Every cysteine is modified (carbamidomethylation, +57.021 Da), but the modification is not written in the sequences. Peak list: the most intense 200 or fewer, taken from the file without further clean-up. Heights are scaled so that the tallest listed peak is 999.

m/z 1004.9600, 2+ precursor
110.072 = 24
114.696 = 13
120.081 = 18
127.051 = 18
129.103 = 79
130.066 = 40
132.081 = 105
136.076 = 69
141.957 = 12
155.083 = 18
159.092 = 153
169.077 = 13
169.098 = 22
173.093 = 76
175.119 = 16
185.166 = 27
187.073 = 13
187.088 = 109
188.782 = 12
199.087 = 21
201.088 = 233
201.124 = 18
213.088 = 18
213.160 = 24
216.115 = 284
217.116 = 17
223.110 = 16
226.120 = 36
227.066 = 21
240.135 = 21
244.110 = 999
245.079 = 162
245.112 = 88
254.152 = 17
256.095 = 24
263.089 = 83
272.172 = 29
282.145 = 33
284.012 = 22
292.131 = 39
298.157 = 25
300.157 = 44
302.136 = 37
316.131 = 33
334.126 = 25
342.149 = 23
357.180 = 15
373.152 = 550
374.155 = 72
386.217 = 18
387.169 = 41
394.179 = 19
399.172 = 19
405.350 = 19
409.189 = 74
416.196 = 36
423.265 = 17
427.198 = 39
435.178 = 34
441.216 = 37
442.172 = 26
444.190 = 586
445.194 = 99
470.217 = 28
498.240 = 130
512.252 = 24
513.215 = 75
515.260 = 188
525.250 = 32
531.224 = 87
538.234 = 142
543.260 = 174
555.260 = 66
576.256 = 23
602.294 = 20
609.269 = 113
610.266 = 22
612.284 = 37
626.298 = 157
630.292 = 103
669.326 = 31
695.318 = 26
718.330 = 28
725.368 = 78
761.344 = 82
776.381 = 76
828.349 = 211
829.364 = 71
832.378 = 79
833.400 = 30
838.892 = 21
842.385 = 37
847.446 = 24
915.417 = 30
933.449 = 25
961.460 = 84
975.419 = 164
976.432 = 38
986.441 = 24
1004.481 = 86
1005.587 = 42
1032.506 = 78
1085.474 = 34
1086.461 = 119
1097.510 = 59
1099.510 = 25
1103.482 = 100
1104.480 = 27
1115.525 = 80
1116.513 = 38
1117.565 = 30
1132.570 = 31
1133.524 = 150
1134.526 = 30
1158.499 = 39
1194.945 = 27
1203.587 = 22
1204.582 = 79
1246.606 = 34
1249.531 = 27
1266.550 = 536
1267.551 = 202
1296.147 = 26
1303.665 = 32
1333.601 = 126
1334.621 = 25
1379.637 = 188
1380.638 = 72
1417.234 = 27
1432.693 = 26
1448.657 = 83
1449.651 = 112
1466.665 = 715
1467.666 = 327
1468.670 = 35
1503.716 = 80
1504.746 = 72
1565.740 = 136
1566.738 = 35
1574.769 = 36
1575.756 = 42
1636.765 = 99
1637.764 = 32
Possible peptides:
1. GWEAVSIYQFHGQATAED (confident)
Formula: C90H125N23O30; Calculated monoisotopic mass: 2007.8963 Da; Error: +4.6 ppm; Bond coverage: 13 of 17; Source protein: E3 ubiquitin-protein ligase CBL-C (CBLC, Q9ULV8); Protein positions: 395-412; Species: Homo sapiens; Precursor neutral mass: 2007.905 Da
What each peak is: y2 = 263.089, y3 = 334.126, y4 = 435.178, y8 = 828.349, y9 = 975.419, y10 = 1103.482, y11 = 1266.550, y12 = 1379.637, y13 = 1466.665, y14 = 1565.740, y15 = 1636.765, b2 = 244.110, b3 = 373.152, b4 = 444.190, b5 = 543.260, b6 = 630.292, b13 = 1503.716, b14 = 1574.769, y2-18 = 245.079, y10-18 = 1085.474, y10-17 = 1086.461, y11-17 = 1249.531, y13-18 = 1448.657, y13-17 = 1449.651, b5-18 = 525.250, b6-18 = 612.284, b7-18 = 725.368, a2 = 216.115, a4 = 416.196, a6 = 602.294, internal-AT-18 = 155.083, internal-AT = 173.093, internal-EA = 201.088, internal-SI = 201.124, internal-EAV-18 = 282.145, internal-YQ = 292.131, internal-EAV = 300.157, internal-TAE = 302.136, internal-WE = 316.131, internal-WEA = 387.169, internal-QFHG = 470.217, internal-YQFH = 576.256, immonium H = 110.072, immonium F = 120.081, immonium Y = 136.076, immonium W = 159.092, a2 13C = 217.116, b2 13C = 245.112, b3 13C = 374.155, b4 13C = 445.194, y10 13C = 1104.480, y11 13C = 1267.551, y12 13C = 1380.638, y13 13C = 1467.666, y13 13C2 = 1468.670, y14 13C = 1566.738, y15 13C = 1637.764

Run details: The sample comes from Homo sapiens. Peptides were fragmented with HCD.